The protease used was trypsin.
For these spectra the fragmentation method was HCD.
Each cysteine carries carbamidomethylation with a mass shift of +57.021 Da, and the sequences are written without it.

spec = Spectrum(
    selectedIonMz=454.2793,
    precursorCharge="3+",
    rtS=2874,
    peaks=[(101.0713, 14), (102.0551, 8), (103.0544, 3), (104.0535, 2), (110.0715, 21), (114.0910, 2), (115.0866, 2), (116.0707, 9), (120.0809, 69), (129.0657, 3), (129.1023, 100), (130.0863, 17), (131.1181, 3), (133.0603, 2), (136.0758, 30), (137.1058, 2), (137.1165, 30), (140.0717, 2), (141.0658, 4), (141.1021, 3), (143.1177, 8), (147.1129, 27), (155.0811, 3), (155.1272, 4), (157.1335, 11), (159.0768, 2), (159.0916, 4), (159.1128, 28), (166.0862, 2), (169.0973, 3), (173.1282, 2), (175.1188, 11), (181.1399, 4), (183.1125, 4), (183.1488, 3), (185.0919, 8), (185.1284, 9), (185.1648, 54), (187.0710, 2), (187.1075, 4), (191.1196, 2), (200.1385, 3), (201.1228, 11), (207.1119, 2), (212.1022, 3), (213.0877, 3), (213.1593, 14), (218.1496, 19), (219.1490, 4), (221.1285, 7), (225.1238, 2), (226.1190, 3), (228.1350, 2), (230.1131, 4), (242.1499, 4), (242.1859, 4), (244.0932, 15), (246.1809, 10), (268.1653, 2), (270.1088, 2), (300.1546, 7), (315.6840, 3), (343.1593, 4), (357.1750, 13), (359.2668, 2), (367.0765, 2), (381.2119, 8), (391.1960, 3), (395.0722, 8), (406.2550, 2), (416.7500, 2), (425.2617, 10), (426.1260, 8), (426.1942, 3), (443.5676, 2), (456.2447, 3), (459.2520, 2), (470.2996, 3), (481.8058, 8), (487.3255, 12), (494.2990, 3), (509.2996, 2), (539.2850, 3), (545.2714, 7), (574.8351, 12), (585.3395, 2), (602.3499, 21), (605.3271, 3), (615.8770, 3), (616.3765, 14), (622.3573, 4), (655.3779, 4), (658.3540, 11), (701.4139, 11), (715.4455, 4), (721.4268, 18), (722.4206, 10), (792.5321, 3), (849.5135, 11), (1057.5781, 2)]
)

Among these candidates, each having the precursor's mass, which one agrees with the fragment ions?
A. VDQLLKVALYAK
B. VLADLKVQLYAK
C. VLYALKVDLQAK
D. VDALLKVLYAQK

Candidate B.

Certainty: 99%
Ion assignments: 101.0713 = imm. Q, 129.1023 = y1-H2O, 130.0863 = y1-NH3, 136.0758 = imm. Y, 147.1129 = y1, 185.1648 = a2, 200.1385 = y2-H2O, 201.1228 = y2-NH3, 213.1593 = b2, 218.1496 = y2, 300.1546 = internal-LAD, 381.2119 = y3, 416.7500 = y7-NH3++, 425.2617 = y7++, 481.8058 = y8++, 494.2990 = y4, 574.8351 = y10++, 605.3271 = y5-NH3, 622.3573 = y5, 721.4268 = y6, 849.5135 = y7